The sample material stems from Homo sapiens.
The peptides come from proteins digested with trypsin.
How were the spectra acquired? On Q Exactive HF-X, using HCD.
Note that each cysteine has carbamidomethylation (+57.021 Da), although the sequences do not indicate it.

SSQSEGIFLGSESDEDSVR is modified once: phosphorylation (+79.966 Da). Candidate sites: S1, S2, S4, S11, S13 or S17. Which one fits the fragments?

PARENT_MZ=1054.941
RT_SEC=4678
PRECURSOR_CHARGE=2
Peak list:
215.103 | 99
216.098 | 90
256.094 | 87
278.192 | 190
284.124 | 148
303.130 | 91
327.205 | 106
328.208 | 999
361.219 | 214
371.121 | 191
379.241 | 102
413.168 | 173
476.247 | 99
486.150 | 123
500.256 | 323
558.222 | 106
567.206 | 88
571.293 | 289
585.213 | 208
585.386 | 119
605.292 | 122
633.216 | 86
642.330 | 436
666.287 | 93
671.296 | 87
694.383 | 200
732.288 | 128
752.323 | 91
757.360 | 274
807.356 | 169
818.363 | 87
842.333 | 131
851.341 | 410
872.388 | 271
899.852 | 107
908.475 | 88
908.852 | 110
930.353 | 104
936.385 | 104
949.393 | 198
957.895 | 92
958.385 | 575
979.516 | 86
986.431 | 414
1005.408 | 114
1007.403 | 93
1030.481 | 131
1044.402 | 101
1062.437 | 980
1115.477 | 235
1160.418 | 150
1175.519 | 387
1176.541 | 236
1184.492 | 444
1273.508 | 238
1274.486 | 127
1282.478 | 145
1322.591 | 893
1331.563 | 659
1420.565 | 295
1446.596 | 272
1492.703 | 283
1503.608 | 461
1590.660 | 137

Judged by y7 at 807.356 and y8 at 936.385, the fit is to S11 and not to S13. Fits S11, not S17: y3 at 361.219, y5 at 605.292 and y7 at 807.356. Placement on S11 fits y10 at 1160.418, y11 at 1273.508 and y12 at 1420.565; placement on S4 does not. Site: S11. Peptide: SSQSEGIFLGS[Phospho]ESDEDSVR.

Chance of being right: 98%
Fragment ions:
  361.219 y3
  476.247 y4
  605.292 y5
  807.356 y7
  936.385 y8
  1160.418 y10
  1273.508 y11
  1420.565 y12
  1590.660 y14
  303.130 b3
  1005.408 y9-H3PO4
  1062.437 y10-H3PO4
  1175.519 y11-H3PO4
  1322.591 y12-H3PO4
  1492.703 y14-H3PO4
  851.341 y15-H2O^2+
  558.222 b6-H2O
  671.296 b7-H2O
  818.363 b8-H2O